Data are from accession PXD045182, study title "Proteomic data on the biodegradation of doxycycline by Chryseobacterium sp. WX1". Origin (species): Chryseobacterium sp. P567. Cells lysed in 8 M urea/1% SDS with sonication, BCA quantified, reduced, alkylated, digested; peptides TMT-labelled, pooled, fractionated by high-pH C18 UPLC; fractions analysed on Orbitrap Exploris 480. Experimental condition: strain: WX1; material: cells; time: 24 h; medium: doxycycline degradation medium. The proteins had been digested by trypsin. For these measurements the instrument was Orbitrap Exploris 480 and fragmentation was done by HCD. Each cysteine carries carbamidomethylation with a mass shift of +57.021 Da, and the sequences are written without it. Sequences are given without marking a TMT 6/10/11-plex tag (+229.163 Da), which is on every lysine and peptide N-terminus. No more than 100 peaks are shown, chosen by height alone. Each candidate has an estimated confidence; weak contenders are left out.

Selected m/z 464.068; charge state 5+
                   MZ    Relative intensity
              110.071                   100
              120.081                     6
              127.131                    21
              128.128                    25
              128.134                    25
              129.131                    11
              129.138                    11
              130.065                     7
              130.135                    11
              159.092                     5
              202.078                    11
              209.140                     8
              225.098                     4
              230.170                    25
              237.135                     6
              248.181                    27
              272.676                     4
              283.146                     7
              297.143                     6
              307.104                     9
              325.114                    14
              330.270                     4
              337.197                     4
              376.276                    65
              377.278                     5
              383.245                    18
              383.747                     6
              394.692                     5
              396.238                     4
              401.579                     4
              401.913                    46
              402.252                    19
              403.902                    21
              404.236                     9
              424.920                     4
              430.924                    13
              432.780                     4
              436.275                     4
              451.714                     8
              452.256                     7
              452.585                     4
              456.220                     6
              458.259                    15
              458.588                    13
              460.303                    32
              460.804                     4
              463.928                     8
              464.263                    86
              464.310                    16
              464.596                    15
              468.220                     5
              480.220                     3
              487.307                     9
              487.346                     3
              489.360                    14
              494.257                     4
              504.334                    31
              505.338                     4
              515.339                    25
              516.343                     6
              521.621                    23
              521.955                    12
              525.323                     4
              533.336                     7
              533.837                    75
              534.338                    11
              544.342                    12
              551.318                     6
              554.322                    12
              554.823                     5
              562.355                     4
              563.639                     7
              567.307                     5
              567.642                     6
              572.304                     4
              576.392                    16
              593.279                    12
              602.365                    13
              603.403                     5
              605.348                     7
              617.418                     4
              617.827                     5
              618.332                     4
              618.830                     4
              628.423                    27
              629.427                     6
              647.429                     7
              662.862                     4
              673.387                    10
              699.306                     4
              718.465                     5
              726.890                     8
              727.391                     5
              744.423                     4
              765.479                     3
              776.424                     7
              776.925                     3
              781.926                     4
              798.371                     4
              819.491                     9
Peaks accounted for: 110.071 H immonium | 127.131 reporter ion | 128.128 reporter ion | 128.134 reporter ion | 129.131 reporter ion | 129.138 reporter ion | 130.135 reporter ion | 209.140 internal HV-CO | 230.170 tag ion | 237.135 internal HV | 376.276 y1 | 377.278 y1 M+1 | 383.245 b5²⁺ | 383.747 b5²⁺ M+1 | 403.902 y8³⁺ | 404.236 y8³⁺ M+1 | 432.780 b6²⁺ | 456.220 internal N[Deamidated]SRP | 480.220 internal HVQN[Deamidated] | 487.307 y2-NH3 | 487.346 a3 | 504.334 y2 | 505.338 y2 M+1 | 515.339 b3 | 516.343 b3 M+1 | 521.621 b12³⁺ | 521.955 b12³⁺ M+1 | 554.322 b8²⁺ | 554.823 b8²⁺ M+1 | 563.639 y12³⁺ | 567.307 b13³⁺ | 567.642 b13³⁺ M+1 | 605.348 y8²⁺ | 617.418 y3 | 628.423 b4 | 629.427 b4 M+1 | 662.862 y9²⁺ | 726.890 y10²⁺ | 727.391 y10²⁺ M+1 | 765.479 b5 | 776.424 y11²⁺ | 776.925 y11²⁺ M+1 | 781.926 b12²⁺
Shortlist:
- ATLIHVQN[Deamidated]SRPDHIQK - very high
Modifications: deamidation on N8 | Molecular formula: C96[13C]8H172N28[15N]2O29 | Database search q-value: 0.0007 | Residues whose order the peaks leave open: A1-L3, S9-D12